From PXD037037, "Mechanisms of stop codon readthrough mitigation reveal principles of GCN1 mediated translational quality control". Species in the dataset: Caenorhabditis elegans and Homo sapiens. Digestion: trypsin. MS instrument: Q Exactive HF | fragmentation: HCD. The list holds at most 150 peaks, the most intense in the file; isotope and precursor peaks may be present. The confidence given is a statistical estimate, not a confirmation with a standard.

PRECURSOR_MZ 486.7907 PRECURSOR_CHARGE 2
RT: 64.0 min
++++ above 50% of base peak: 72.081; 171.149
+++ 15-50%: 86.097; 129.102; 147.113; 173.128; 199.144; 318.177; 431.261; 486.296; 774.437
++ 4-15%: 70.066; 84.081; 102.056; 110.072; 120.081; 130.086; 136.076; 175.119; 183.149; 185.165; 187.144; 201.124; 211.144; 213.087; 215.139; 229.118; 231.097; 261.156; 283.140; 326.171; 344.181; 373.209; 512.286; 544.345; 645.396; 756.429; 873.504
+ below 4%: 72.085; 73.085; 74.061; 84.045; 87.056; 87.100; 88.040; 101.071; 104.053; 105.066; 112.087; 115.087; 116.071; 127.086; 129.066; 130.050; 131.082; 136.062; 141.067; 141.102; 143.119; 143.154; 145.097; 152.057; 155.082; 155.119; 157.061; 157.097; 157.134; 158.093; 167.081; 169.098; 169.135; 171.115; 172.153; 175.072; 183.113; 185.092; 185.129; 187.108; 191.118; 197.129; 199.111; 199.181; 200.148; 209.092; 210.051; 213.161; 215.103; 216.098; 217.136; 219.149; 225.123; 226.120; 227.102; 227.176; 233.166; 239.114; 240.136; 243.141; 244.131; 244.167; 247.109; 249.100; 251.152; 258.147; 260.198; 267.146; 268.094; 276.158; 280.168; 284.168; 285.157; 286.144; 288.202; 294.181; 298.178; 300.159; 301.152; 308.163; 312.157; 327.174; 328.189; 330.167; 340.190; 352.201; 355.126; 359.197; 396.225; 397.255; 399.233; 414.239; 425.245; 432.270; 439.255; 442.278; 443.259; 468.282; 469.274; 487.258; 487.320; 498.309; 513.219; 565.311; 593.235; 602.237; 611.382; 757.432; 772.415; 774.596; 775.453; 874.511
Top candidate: VVETILGNK
Conf.: almost certain
PTMs: none | Formula: C43H77N11O14 | Precursor mass error: +1.7 ppm | Intensity explained: 65% | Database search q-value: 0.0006 | Taxon: Caenorhabditis elegans | Precursor neutral mass: 971.567 Da | Order not fixed by the main ion series: none
Peak assignments: 72.081 is imm V; 73.085 is imm V iso1; 74.061 is imm T; 84.045 is imm E-H2O; 84.081 is imm K-NH3; 86.097 is imm L/I; 87.056 is imm N; 87.100 is imm L/I iso1; 102.056 is imm E; 129.102 is y1-H2O; 130.086 is y1-NH3; 147.113 is y1; 171.149 is a2; 172.153 is a2 iso1; 187.144 is internal-TI-CO; 197.129 is internal-TI-H2O; 199.144 is b2; 199.181 is internal-IL-CO; 200.148 is b2 iso1; 201.124 is internal-VE-CO; 213.087 is internal-ET-H2O; 215.139 is internal-TI; 227.176 is internal-IL; 229.118 is internal-VE; 231.097 is internal-ET; 244.131 is y2-NH3; 261.156 is y2; 285.157 is internal-LGN; 301.152 is y3-NH3; 312.157 is internal-VET-H2O; 318.177 is y3; 326.171 is internal-ETI-H2O; 327.174 is internal-ETI-H2O iso1; 328.189 is b3; 330.167 is internal-VET; 344.181 is internal-ETI; 414.239 is y4-NH3; 431.261 is y4; 544.345 is y5; 645.396 is y6; 756.429 is y7-H2O; 757.432 is y7-H2O iso1; 774.437 is y7; 873.504 is y8; 874.511 is y8 iso1